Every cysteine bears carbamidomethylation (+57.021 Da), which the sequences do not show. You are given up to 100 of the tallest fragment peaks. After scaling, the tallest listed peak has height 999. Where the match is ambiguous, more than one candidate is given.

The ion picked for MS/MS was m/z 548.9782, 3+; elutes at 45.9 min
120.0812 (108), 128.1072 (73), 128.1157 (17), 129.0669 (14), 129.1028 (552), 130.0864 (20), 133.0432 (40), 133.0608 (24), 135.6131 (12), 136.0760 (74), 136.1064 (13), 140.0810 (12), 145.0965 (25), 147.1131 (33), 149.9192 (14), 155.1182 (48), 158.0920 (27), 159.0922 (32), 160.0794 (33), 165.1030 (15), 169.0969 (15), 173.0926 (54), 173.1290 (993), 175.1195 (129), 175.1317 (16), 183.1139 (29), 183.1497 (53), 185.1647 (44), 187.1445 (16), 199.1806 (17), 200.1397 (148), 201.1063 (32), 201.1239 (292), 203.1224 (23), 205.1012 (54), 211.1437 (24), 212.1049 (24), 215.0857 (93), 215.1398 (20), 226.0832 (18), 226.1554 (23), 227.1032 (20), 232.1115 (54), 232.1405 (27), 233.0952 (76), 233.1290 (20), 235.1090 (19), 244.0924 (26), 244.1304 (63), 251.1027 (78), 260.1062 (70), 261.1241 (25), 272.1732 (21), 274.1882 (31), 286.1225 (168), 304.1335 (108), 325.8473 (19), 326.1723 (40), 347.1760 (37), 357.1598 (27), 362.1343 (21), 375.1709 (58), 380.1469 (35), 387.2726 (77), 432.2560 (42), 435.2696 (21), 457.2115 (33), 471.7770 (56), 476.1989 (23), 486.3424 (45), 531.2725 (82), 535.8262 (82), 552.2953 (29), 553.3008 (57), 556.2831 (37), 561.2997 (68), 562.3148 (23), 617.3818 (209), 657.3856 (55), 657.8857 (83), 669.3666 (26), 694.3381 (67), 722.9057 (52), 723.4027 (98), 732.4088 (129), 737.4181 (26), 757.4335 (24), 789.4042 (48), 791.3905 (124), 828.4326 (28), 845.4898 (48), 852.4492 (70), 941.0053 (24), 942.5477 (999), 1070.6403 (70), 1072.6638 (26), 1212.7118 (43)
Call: TVMTAAKPIDMVIVR, probability 0.99
Elemental formula: C72H129N19O20S2
Calculated monoisotopic mass: 1643.9103 Da
Precursor error: +1.5 ppm
Matched intensity: 62%
Bonds covered: 12 of 14
Protein match: homoisocitrate dehydrogenase (FUG_LOCUS580670, A0A2H3FUC9)
Measured neutral mass: 1643.913 Da
Fragment matches:
942.5477  y8
173.1290  a2
201.1239  b2
617.3818  y5
286.1225  MTA-H2O internal
200.1397  AK internal
175.1195  y1
732.4088  y6
304.1335  MTA internal
215.0857  MT-H2O internal
657.8857  y12 2+ isotope
535.8262  y9 2+
387.2726  y3
233.0952  MT internal
1070.6403  y9
244.1304  TAA internal
375.1709  MTAA internal
471.7770  y8 2+
657.3856  y12 2+
173.0926  TA internal
205.1012  MT-CO internal
183.1497  PI-CO internal
722.9057  y13 2+
845.4898  y7
486.3424  y4
1212.7118  y11
326.1723  PID internal
556.2831  PIDMV internal
457.2115  PIDM internal
274.1882  y2
183.1139  b2-H2O
158.0920  y1-NH3
669.3666  PIDMVI internal
145.0965  TA-CO internal
211.1437  PI internal
226.1554  KP internal

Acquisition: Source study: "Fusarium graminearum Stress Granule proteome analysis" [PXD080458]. Source species: Fusarium graminearum. Conditions of this sample: extract: stress granule-enriched fraction. For digestion, trypsin was used. Recorded on Q Exactive.